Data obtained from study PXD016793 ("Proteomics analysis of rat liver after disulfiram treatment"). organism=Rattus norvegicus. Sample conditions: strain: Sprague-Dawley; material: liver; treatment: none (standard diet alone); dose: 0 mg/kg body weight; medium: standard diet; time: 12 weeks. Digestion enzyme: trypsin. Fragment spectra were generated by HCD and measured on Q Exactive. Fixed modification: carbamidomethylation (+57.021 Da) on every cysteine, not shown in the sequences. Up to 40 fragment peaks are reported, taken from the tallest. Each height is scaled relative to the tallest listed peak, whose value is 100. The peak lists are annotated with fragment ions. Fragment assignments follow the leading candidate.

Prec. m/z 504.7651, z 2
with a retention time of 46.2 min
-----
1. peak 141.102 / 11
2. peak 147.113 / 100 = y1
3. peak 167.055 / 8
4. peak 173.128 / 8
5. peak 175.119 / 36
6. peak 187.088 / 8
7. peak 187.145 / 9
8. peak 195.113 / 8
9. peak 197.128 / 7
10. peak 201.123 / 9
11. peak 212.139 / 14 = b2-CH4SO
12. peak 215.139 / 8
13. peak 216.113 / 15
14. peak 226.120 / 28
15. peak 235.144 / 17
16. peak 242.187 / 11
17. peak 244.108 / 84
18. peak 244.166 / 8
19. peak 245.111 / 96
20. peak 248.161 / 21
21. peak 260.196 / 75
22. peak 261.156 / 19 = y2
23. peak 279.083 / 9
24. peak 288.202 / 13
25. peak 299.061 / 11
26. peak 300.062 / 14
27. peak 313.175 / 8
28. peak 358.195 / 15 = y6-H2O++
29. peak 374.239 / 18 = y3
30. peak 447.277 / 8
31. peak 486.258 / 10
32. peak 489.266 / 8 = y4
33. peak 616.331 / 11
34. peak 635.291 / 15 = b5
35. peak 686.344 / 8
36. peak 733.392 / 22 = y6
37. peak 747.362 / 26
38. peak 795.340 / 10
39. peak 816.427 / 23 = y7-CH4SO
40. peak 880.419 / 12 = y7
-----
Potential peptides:
#1 KM(+15.99)MLDLNK	strong
#2 KMM(+15.99)LDLNK	very weak
PTMs: oxidation on M2
Elemental formula: C42H77N11O13S2
Theoretical neutral mass: 1007.5144 Da
Intensity explained: 29%
Backbone bonds with an ion: 6 of 7
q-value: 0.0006
Protein: Trifunctional enzyme subunit beta, mitochondrial (Hadhb, Q60587)
Residues: 182-189
Observed mass: 1007.516 Da